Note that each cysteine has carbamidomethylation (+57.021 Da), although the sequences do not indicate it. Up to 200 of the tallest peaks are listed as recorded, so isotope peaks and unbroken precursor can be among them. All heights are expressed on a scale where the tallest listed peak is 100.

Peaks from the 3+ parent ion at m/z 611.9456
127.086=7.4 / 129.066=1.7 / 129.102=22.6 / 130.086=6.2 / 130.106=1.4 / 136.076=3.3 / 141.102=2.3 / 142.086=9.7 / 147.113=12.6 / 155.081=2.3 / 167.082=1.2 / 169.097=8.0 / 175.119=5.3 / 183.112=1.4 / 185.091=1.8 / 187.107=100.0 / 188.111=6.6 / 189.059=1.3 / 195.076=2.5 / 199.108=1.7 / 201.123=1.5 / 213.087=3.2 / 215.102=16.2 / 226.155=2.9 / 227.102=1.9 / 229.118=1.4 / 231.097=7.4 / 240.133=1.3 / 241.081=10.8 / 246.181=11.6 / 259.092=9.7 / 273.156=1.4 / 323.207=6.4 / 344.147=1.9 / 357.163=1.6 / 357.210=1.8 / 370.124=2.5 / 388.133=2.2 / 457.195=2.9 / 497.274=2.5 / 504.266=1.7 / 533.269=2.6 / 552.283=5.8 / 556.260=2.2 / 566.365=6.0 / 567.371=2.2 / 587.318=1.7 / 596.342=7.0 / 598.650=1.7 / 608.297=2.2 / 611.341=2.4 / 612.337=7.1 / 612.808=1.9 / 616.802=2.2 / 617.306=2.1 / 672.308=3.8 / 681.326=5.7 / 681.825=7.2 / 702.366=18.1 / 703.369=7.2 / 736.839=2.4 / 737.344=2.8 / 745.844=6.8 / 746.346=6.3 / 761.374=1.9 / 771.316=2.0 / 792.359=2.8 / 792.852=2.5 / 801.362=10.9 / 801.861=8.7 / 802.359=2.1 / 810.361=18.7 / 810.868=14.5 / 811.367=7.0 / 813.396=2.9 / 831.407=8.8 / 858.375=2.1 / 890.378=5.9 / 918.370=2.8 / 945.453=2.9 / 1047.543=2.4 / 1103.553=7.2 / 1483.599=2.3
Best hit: DVEEEEGSKEPTEEVK
How sure: confident, 99%
Backbone bonds with an ion: 10 of 15 | Protein's organism: Phaeocystis antarctica | Order not shown by the fragments: D1-V2, G7-K9, P11-T12
Peak assignments:
| m/z | ion |
|---|---|
| 147.113 | y1 |
| 246.181 | y2 |
| 504.266 | y4 |
| 702.366 | y6 |
| 831.407 | y7 |
| 1103.553 | y10 |
| 552.283 | y10^2 |
| 616.802 | y11^2 |
| 681.326 | y12^2 |
| 745.844 | y13^2 |
| 810.361 | y14^2 |
| 215.102 | b2 |
| 344.147 | b3 |
| 129.102 | y1-18 |
| 130.086 | y1-17 |
| 357.210 | y3-18 |
| 813.396 | y7-18 |
| 736.839 | y13-18^2 |
| 801.362 | y14-18^2 |
| 187.107 | a2 |
| 199.108 | internal PT |
| 201.123 | internal VE-28 |
| 213.087 | internal TE-18 |
| 227.102 | internal EP |
| 229.118 | internal VE |
| 231.097 | internal TE |
| 241.081 | internal EE-18 |
| 259.092 | internal EE |
| 273.156 | internal GSK |
| 370.124 | internal EEE-18 |
| 388.133 | internal EEE |
| 457.195 | internal EPTE |
| 556.260 | internal PTEEV |
| 130.106 | y1-18 M+1 |
| 188.111 | a2 M+1 |
| 617.306 | y11^2 M+1 |
| 681.825 | y12^2 M+1 |
| 703.369 | y6 M+1 |
| 737.344 | y13-18^2 M+1 |
| 746.346 | y13^2 M+1 |
| 801.861 | y14-18^2 M+1 |
| 802.359 | y14-18^2 M+2 |
| 810.868 | y14^2 M+1 |
| 811.367 | y14^2 M+2 |

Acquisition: Derived from Phaeocystis antarctica. The enzyme used for digestion was trypsin. Spectra were acquired on Q Exactive.